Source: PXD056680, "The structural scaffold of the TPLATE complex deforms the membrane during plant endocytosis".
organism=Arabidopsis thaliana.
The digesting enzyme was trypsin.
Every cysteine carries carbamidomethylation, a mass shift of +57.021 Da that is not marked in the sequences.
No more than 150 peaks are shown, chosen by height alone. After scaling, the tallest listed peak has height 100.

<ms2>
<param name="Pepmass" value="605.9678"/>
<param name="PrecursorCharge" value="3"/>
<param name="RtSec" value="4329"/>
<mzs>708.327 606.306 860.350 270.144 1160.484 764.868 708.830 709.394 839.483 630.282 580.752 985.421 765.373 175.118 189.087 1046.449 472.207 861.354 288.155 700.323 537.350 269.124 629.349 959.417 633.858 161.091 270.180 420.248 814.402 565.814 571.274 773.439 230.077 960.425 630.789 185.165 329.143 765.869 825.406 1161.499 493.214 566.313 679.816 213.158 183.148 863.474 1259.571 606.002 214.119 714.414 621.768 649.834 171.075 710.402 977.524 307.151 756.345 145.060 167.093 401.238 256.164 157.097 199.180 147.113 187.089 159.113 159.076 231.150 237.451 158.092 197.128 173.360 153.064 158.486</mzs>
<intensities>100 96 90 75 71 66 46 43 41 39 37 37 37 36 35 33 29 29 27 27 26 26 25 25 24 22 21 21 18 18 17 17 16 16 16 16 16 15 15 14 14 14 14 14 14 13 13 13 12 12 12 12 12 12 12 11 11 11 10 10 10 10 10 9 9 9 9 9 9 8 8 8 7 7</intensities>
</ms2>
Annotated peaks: y1 (175.12), y3 (472.21), y4 (571.27), y5 (700.32), y6 (860.35), y7 (959.42), y8 (1046.45), y9 (1160.48), y9++ (580.75), y10++ (630.28), y11++ (679.82), y12++ (708.33), y13++ (764.87), y14++ (814.40), b2 (189.09), b3 (288.16), b4 (401.24), y1-NH3 (158.09), y10-NH3++ (621.77), b2-H2O (171.08), b3-H2O (270.14), a2 (161.09), internal-GV (157.10), internal-VL-CO (185.17), internal-VL (213.16), internal-VN (214.12), internal-GVV (256.16), internal-VLG (270.18), y10++ iso1 (630.79), y12++ iso1 (708.83), y13++ iso1 (765.37), y13++ iso2 (765.87), y6 iso1 (861.35), y7 iso1 (960.43)
Rank 1: TSVLGVVNSVCEVCHR [high]
Mods: only the fixed ones; Theoretical neutral mass: 1814.8767 Da; Error: +2.7 ppm; Share of listed intensity explained: 60%; Bond coverage: 13 of 15; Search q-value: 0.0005; From protein: Cysteine/Histidine-rich C1 domain family protein (At4g01910, Q9SYI8); Location: 301-316; Neutral mass: 1814.882 Da